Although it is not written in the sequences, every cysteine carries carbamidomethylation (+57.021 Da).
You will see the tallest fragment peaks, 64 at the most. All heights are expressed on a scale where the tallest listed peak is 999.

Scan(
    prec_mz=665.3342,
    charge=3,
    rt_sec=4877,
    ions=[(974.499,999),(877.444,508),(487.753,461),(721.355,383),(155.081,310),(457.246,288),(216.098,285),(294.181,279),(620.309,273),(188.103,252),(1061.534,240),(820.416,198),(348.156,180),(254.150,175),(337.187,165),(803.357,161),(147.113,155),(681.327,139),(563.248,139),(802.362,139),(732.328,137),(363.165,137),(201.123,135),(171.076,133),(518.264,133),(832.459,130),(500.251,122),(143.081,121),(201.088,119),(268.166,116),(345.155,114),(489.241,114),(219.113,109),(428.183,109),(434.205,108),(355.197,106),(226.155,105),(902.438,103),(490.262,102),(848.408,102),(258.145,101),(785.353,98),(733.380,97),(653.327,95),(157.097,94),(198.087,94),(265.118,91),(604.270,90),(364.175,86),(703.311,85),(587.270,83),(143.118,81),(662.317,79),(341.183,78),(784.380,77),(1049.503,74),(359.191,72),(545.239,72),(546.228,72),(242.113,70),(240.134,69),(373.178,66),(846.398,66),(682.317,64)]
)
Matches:
1) NTFAEVTGLSPGVTYYFK (0.99)
Mods: none; Calculated mass: 1992.9833 Da; Intensity explained: 73%; Cleavages seen: 14 of 17; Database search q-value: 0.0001; From protein: Fibronectin (FN1, P02751)
Assignments: y1 (147.113), int PG (155.081), int GV (157.097), a2 (188.103), b2-18 (198.087), int AE (201.088), int VT (201.123), b2 (216.098), int FA (219.113), int VTG-18 (240.134), int SPG (242.113), int PGV (254.150), int VTG (258.145), int TY (265.118), y2 (294.181), int SPGV (341.183), b3-18 (345.155), int FAE (348.156), int GLSP (355.197), int TGLS (359.191), b3 (363.165), int TYY (428.183), b4 (434.205), y3 (457.246), y8^2 (487.753), int PGVTY (518.264), b5-18 (545.239), b5 (563.248), y4 (620.309), b6 (662.317), int PGVTYY (681.327), y5 (721.355), b8-17 (803.357), y6 (820.416), y7 (877.444), y8 (974.499), y9 (1061.534)
Likely also present: KVEGTAFVIFGIQDGEQR [z=3] - y4 (489.241), y5 (604.270), y6 (732.328), b8 (832.459), y8 (902.438), y9 (1049.503)

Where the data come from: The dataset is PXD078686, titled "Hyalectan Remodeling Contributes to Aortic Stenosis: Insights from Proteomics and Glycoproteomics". Species sampled: Homo sapiens. Sample conditions: material: aortic valve leaflet; extract: 4 M guanidine hydrochloride extract (core matrisome), deglycosylated. The digest was prepared with trypsin. The instrument was Q Exactive HF, and the fragmentation method was HCD.